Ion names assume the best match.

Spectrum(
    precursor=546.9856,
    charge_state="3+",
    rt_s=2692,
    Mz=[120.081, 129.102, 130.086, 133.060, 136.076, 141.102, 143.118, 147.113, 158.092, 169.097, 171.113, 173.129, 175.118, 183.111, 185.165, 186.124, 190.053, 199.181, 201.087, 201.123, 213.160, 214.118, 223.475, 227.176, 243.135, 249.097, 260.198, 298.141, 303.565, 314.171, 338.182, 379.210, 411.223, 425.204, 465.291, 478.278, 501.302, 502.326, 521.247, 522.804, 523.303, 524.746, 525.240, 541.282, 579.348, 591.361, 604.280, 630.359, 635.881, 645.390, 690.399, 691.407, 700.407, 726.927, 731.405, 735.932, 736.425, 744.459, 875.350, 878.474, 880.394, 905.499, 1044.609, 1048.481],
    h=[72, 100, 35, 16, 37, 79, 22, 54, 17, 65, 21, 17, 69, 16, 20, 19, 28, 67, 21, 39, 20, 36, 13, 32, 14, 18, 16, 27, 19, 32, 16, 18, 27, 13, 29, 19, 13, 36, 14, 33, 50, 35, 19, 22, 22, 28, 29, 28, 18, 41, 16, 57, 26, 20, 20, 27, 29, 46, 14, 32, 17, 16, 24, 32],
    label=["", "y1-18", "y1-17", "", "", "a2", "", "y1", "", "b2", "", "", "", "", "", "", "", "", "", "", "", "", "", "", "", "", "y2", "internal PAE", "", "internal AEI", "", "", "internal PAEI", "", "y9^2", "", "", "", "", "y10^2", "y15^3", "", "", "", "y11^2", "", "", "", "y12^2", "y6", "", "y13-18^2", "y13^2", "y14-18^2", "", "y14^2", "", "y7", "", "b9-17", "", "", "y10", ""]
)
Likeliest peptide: APAEILN(+0.98)GKVVSAQIK (99%)
Monoisotopic mass: 1637.9352 Da
Error: -0.2 ppm
Bonds covered: 11 of 15
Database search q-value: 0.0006
Protein match: C-1-tetrahydrofolate synthase, cytoplasmic (MTHFD1, A4FUD0)
Species: Bos taurus
Observed mass: 1637.935 Da

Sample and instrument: Sampled organism(s): Bos taurus. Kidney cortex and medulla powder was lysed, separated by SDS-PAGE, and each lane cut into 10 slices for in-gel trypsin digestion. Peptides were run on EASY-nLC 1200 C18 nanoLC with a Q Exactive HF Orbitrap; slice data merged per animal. Digestion enzyme: trypsin. What were the spectra measured on? Q Exactive HF.